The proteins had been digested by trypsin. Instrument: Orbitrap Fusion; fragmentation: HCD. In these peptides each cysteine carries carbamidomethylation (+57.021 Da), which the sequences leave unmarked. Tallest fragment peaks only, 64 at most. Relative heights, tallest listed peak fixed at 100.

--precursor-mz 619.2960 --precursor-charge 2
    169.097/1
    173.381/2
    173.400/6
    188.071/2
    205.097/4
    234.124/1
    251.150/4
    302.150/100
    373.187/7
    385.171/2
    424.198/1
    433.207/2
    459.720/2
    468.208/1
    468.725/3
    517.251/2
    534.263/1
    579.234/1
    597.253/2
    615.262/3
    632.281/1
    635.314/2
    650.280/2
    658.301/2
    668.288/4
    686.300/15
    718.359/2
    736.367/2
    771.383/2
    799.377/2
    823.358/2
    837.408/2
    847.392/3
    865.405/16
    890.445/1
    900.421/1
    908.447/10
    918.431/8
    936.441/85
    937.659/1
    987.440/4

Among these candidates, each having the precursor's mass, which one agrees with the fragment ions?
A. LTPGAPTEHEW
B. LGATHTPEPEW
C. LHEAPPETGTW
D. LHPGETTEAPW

D. The b and y ions that match come to 2 for A, 2 for B, 4 for C and 13 for D.

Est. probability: 99%
Fragment ions: 205.097 is y(1), 302.150 is y(2), 373.187 is y(3), 987.440 is y(9), 251.150 is b(2), 534.263 is b(5), 635.314 is b(6), 736.367 is b(7), 865.405 is b(8), 433.207 is b(8)++, 936.441 is b(9), 468.725 is b(9)++, 517.251 is b(10)++, 847.392 is b(8)-H2O, 424.198 is b(8)-H2O++, 918.431 is b(9)-H2O, 459.720 is b(9)-H2O++, 837.408 is a(8), 908.447 is a(9), 169.097 is int(AP), 385.171 is int(PGET), 615.262 is int(PGETTE)